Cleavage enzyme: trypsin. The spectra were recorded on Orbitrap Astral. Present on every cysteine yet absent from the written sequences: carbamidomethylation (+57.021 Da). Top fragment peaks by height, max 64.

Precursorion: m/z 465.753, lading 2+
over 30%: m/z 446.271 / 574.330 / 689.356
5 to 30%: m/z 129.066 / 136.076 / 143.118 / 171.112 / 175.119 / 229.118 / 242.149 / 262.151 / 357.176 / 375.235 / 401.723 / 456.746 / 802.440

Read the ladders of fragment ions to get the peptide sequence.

For precursor m/z 465.753 and charge 2+: neutral mass 929.491 Da.

y ladder, starting at 19.018 for water plus a proton, read from the C-terminus:
y1 175.119: +156.101 = R
y2 262.151: +87.032 = S
y3 375.235: +113.084 = L/I
y4 446.271: +71.036 = A
y5 574.330: +128.059 = Q
y6 689.356: +115.026 = D
y7 802.440: +113.084 = L/I
Last y -> MH+ (whole peptide): 128.06 = perhaps Q, or A + G (order unknown)

Take a proton (1.007) as the start and read the b series from the N-terminus:
b? 129.066: +128.059 = perhaps Q, or A + G (order unknown)
b? 242.149: +113.083 = L/I
b? 357.176: +115.027 = D

Putting the steps together: [128.059 Da]LDQALSR. This is not a full sequence. Each L may be isoleucine.

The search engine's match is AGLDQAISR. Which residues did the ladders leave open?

AG weighs 128.059, for the gap of 128.059.
Peptide mass: 929.493 Da (calculated).

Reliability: high
What each peak is:
b2: 129.066
internal GL-CO: 143.118
internal GL: 171.112
y1: 175.119
internal LD: 229.118
b3: 242.149
y2: 262.151
b4: 357.176
y3: 375.235
y7²⁺: 401.723
y4: 446.271
precursor-H2O²⁺: 456.746
y5: 574.330
y6: 689.356
y7: 802.440